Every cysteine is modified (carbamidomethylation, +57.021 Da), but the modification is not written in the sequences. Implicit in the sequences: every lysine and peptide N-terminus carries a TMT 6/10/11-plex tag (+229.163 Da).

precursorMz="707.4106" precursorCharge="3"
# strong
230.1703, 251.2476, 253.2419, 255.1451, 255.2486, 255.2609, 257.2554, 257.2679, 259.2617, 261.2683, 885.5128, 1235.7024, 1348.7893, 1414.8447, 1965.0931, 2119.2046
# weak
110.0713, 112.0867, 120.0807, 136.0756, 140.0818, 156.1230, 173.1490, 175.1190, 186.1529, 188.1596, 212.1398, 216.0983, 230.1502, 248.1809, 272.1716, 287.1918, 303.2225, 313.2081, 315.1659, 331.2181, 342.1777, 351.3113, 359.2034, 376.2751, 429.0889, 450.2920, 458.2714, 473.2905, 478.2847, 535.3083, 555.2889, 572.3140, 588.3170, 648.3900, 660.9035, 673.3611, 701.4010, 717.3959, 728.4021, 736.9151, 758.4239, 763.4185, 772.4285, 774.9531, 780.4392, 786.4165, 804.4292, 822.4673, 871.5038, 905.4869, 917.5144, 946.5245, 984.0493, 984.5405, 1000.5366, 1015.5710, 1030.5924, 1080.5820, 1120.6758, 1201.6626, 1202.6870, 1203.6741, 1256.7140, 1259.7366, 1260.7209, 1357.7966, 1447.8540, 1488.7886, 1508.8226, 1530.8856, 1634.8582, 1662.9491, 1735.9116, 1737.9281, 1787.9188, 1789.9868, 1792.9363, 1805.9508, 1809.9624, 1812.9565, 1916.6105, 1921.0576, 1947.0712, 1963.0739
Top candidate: TFGLDKDLVTNVSPR (99%)
Modifications: only the fixed ones | Elemental formula: C89[13C]8H160N22[15N]2O28 | Backbone bonds with an ion: 14 of 14 | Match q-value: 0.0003 | Protein: Dihydropyrimidine dehydrogenase [NADP(+)] (A0A3Q2ED11) | Observed mass: 2119.210 Da | Residues the ladder does not order: none
Marked peaks:
| m/z | ion |
|---|---|
| 1235.7024 | b7 |
| 230.1703 | cleaved tag |
| 1348.7893 | b8 |
| 255.1451 | y2-NH3 |
| 885.5128 | y8 |
| 763.4185 | b5 |
| 331.2181 | b1 |
| 1357.7966 | y10 |
| 1662.9491 | b11 |
| 272.1716 | y2 |
| 1447.8540 | b9 |
| 175.1190 | y1 |
| 673.3611 | y6 |
| 535.3083 | b3 |
| 303.2225 | a1 |
| 1000.5366 | y9 |
| 772.4285 | y7 |
| 315.1659 | internal VTN |
| 1530.8856 | b10-H2O |
| 1120.6758 | b6 |
| 120.0807 | imm(F) |
| 572.3140 | y5 |
| 1789.9868 | y14 |
| 701.4010 | parent-H2O^3 |
| 359.2034 | y3 |
| 458.2714 | y4 |
| 555.2889 | y5-NH3 |
| 478.2847 | b2 |
| 342.1777 | y3-NH3 |
| 112.0867 | imm(R-NH3) |
| 774.9531 | b10^2 |
| 736.9151 | y11^2 |
| 588.3170 | internal DKD |
| 648.3900 | b4 |
| 450.2920 | a2 |
| 728.4021 | y11-NH3^2 |

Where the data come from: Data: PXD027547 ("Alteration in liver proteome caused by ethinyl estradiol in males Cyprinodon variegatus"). This sample is of Cyprinodon variegatus origin. Experimental condition: run type: fraction series; material: liver; sex: male; TMT mix: 5 ethinyl estradiol 100 ng/L pools and 5 solvent control (DMSO) pools; time: 7 days exposure. Digestion: trypsin. The mass spectrometer used for acquisition was LTQ Orbitrap Elite.